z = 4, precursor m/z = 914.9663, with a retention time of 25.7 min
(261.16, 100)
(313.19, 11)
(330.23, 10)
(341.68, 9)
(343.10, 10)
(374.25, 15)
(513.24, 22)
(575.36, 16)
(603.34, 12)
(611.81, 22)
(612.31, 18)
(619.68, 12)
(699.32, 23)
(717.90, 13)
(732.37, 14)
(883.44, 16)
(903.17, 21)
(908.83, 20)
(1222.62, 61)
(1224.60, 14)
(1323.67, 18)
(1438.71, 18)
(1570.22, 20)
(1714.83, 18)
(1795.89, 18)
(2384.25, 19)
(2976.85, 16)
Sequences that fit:
* LFLQASTQIAMTSHNLSVLYDTPLEAIWHDNK: good
Explained intensity: 60%; Bond coverage: 9 of 31; Source protein: ABC transporter ATP-binding protein (F7218_07665, A0A1Q4IDR6); Precursor neutral mass: 3655.836 Da; Residues the ladder does not order: L1-F2, Q4-V18, L19-Y20, P23-E25, A26-I27, H29-K32
Assigned peaks: b2 at 261.16, y10 at 1222.62, y5 at 699.32, y4 at 513.24, y10++ at 611.81, y14 at 1714.83, y15-H2O at 1795.89, y12 at 1438.71, y11 at 1323.67, y7 at 883.44, b3 at 374.25, int. LQA at 313.19

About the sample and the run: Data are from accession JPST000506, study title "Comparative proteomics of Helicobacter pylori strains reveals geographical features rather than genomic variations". Conditions of this sample: organism: Helicobacter pylori. Proteolytic enzyme: trypsin.